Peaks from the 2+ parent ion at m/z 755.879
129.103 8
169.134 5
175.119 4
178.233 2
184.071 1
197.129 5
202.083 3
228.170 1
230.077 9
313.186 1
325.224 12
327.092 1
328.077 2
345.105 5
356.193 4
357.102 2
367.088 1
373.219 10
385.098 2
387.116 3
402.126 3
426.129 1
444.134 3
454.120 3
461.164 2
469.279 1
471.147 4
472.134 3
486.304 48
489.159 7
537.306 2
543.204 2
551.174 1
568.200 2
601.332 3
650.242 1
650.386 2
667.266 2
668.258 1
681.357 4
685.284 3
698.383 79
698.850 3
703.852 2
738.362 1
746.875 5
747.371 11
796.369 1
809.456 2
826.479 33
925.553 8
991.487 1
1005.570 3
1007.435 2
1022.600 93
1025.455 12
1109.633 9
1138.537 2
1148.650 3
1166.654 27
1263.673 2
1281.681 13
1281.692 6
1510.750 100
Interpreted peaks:
1510.750: precursor
1022.600: y9
698.383: y6
486.304: y4
826.479: y7
1166.654: y11
1281.681: y12
325.224: PVK internal
1025.455: b10
747.371: precursor-NH3²⁺
373.219: y3
1109.633: y10
230.077: b2
925.553: y8
489.159: b5
169.134: PV-CO internal
746.875: precursor-H2O²⁺
197.129: PV internal
345.105: b3
471.147: b5-H2O
681.357: y6-NH3
175.119: y1
356.193: y3-NH3
1005.570: y9-NH3
601.332: y5
402.126: b4
202.083: a2
685.284: b7
472.134: b5-NH3
1148.650: y11-H2O
650.386: PVKPDL internal
537.306: PVKPD internal
385.098: b4-NH3
1007.435: b10-H2O
1138.537: b11
328.077: b3-NH3
568.200: b6-H2O
1263.673: y12-H2O
461.164: a5
667.266: b7-H2O
809.456: y7-NH3
228.170: VK internal
469.279: y4-NH3
668.258: b7-NH3
327.092: b3-H2O
Assignment: NDDGSPVKPDLPTR - 0.99
Formula: C63H103N19O24 | Calculated monoisotopic mass: 1509.7423 Da | Intensity explained: 93% | Source protein: Signal recognition particle 19 kDa protein (LOC113500673, A0A7E5WA30) | Organism: Trichoplusia ni | Residues the ladder does not order: N1-D2, P12-T13

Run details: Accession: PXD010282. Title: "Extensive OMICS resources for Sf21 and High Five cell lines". Species listed for the study: Spodoptera frugiperda and Trichoplusia ni. Conditions of this sample: strain: High Five; material: cells; extract: tryptic peptides, high pH reversed-phase prefractionated; method: MaxQuant Andromeda peak list, HCD FTMS. Proteins were proteolysed with trypsin. Charge deconvolution was applied to those fragments whose charge was readable.